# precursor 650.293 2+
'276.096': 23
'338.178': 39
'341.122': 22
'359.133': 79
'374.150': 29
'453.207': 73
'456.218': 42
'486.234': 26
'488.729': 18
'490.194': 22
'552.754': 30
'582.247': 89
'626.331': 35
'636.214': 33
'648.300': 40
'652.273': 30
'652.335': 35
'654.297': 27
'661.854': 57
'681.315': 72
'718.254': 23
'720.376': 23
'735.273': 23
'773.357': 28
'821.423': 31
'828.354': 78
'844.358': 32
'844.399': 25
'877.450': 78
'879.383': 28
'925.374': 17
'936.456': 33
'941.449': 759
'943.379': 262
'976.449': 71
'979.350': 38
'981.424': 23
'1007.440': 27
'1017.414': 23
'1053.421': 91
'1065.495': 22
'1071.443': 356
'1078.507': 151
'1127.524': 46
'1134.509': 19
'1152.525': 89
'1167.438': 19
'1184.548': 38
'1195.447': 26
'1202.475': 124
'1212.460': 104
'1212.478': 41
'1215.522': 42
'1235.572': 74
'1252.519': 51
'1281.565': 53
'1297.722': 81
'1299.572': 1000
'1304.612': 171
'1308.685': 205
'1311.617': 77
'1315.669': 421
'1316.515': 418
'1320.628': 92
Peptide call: DGWPAM[Oxidation]GIHGDK
Match probability: 99%
PTMs: oxidation on M6; Calculated mass: 1298.5714 Da; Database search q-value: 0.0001; Taxon: Mus musculus; Measured neutral mass: 1298.571 Da; Order not shown by the fragments: G7-I8, G10-K12
What each peak is: 341.122 b(3)-H2O; 359.133 b(3); 456.218 y(4); 626.331 y(6); 773.357 y(7); 844.358 b(8); 844.399 y(8); 877.450 y(9)-CH4SO; 941.449 y(9); 981.424 b(9); 1127.524 y(10); 1184.548 y(11); 1299.572 precursor

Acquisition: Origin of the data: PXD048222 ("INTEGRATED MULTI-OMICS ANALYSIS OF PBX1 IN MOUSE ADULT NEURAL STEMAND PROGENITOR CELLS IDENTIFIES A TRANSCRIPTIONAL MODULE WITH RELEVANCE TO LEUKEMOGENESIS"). The sample originates from Mus musculus. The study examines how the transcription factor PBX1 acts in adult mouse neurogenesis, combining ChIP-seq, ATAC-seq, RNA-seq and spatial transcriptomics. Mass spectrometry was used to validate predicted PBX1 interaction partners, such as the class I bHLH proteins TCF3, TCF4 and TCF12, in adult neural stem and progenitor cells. Enzyme used for proteolysis: trypsin. Which instrument? timsTOF Pro 2. Peaks come from MaxQuant's processed lists, in which most multiply charged fragments are given as 1+.